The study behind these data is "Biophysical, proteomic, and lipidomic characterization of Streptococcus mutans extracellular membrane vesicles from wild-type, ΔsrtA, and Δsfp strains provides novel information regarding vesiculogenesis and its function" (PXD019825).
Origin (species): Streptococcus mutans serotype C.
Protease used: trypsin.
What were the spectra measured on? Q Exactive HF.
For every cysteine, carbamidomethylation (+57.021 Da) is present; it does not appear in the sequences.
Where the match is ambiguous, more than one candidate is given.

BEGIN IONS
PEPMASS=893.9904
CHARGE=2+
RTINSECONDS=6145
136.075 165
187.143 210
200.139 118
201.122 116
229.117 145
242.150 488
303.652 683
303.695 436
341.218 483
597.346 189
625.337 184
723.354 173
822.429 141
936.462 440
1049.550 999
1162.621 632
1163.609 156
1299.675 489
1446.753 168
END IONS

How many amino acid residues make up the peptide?
15 residues in total.

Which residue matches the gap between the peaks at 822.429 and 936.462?
The gap comes to 114.033. The residue that fits is asparagine (N), residue mass 114.043.

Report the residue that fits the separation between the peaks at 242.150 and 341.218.
The spacing of 99.068 matches valine (V), whose residue mass is 99.068.

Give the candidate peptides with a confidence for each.
IQVFHLLNVAGAYWR
Probability: 0.99

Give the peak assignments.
{"136.08": "immonium Y", "242.15": "b2", "341.22": "b3", "597.35": "a5", "625.34": "b5", "723.35": "y6", "822.43": "y7", "936.46": "y8", "1049.55": "y9", "1162.62": "y10", "1299.68": "y11", "1446.75": "y12"}

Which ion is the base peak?
m/z 1049.550 is due to y9, that is, the last 9 residues (LNVAGAYWR), charge 1+.